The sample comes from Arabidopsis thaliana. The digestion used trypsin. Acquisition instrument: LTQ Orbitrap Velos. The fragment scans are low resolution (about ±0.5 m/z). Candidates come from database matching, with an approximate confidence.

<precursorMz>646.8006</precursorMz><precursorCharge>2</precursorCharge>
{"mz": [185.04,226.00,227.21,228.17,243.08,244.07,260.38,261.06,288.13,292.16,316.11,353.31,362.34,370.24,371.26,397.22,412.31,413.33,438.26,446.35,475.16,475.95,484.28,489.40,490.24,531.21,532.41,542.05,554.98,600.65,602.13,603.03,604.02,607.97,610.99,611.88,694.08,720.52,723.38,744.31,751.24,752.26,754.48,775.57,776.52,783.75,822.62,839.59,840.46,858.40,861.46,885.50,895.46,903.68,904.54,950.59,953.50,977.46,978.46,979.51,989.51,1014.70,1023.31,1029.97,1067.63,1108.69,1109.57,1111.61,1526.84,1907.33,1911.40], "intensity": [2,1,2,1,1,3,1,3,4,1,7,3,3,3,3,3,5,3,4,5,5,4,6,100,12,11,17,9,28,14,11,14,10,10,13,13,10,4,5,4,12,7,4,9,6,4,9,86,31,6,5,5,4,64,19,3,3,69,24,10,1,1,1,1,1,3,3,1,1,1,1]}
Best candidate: [Delta:H(2)C(2)]-SAMPEGYVQER [75%]
Measured neutral mass: 1291.587 Da
Assigned peaks:
b2	185.04
a3	288.13
b3	316.11
y8(2+)	489.40
y4	531.21
b5	542.05
y9(2+)	554.98
y5	694.08
b7-H2O	744.31
y6	751.24
y6 isotope	752.26
b8	861.46
y8	977.46
y8 isotope	978.46